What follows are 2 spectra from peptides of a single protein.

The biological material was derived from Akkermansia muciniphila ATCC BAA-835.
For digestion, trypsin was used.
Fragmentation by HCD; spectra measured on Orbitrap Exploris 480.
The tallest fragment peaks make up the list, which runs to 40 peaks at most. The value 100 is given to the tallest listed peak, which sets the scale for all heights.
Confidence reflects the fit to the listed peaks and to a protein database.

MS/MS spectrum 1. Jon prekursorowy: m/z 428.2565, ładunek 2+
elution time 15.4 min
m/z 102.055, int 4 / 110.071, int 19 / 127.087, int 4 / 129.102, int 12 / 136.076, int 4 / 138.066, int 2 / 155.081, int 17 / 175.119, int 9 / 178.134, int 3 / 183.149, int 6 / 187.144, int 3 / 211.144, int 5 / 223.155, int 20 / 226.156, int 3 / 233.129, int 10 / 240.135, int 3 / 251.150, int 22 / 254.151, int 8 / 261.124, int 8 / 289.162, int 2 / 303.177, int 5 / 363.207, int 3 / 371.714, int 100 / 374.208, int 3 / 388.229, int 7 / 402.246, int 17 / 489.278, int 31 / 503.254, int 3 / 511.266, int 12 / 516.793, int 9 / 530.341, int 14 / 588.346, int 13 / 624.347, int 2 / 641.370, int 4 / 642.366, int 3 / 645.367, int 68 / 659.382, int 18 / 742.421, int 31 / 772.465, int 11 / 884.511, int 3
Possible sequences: {"IPGVTVNR": "very high, 99%"}
Peak assignments: {"175.119": "y1", "289.162": "y2", "388.229": "y3", "489.278": "y4", "588.346": "y5", "645.367": "y6", "742.421": "y7", "371.714": "y7^2", "211.144": "b2", "183.149": "a2", "127.087": "int. PG-CO", "155.081": "int. PG", "254.151": "int. PGV"}
Looks chimeric with: HLPYIEKVQR, charge 3, m/z 428.25; its peaks: b2 251.150, y2 303.177, y3 402.246, b4 511.266, y4 530.341, b5 624.347, y5 659.382, y6 772.465

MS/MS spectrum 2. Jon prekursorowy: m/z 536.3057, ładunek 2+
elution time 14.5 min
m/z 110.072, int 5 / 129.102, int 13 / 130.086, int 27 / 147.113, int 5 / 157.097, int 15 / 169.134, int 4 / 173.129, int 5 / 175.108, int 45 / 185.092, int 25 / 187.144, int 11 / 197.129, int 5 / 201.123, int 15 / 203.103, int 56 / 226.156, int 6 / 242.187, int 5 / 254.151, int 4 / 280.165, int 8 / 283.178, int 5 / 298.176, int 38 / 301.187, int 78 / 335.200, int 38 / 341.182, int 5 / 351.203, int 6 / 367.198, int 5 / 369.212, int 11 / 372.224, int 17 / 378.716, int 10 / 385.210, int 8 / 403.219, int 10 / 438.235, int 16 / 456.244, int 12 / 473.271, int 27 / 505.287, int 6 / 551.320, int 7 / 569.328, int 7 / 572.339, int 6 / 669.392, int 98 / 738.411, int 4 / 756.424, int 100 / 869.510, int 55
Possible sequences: {"TTISPVTAPGK": "very high, 99%"}
Peak assignments: {"147.113": "y1", "301.187": "y3", "372.224": "y4", "473.271": "y5", "572.339": "y6", "669.392": "y7", "335.200": "y7^2", "756.424": "y8", "378.716": "y8^2", "869.510": "y9", "203.103": "b2", "403.219": "b4", "129.102": "y1-H2O", "130.086": "y1-NH3", "283.178": "y3-H2O", "456.244": "y5-NH3", "738.411": "y8-H2O", "185.092": "b2-H2O", "298.176": "b3-H2O", "385.210": "b4-H2O", "175.108": "a2", "169.134": "int. PV-CO", "173.129": "int. IS-CO", "197.129": "int. PV", "201.123": "int. IS", "369.212": "int. PVTA"}

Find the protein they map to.
Polysaccharide deacetylase (Amuc_1500, B2UL49).

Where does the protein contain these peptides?
TTISPVTAPGK (34-44), IPGVTVNR (76-83).

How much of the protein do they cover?
They cover 6% of the protein, 19 of its 320 residues.